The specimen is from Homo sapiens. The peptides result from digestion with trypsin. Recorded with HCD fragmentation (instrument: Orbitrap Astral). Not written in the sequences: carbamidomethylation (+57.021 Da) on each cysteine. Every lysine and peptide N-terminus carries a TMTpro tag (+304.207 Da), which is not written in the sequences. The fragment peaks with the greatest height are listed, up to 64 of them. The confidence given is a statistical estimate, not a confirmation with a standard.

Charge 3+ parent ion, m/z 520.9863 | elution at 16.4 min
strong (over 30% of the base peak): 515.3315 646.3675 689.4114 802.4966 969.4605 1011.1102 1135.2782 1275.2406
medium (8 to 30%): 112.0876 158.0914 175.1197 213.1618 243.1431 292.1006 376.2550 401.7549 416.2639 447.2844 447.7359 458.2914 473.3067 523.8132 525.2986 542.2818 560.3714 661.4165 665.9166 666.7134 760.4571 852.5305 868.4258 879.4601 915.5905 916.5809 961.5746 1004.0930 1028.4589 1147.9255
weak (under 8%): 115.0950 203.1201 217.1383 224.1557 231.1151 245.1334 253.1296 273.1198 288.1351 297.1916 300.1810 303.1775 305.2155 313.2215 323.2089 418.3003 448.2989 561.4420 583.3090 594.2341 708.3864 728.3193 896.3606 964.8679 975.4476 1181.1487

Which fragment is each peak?
175.1197 = y1, 303.1775 = y3, 416.2639 = y4, 515.3315 = y5, 646.3675 = y6, 376.2550 = b1, 447.2844 = b2, 560.3714 = b3, 689.4114 = b4, 802.4966 = b5, 915.5905 = b6, 158.0914 = y1-NH3, 661.4165 = a4, 112.0876 = R-NH3 immonium, 305.2155 = intact tag

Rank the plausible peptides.
AAIELLMVLAGR [confident, 99%]

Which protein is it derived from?
F-box/LRR-repeat protein 8 (FBXL8, Q96CD0), residues 88 to 99.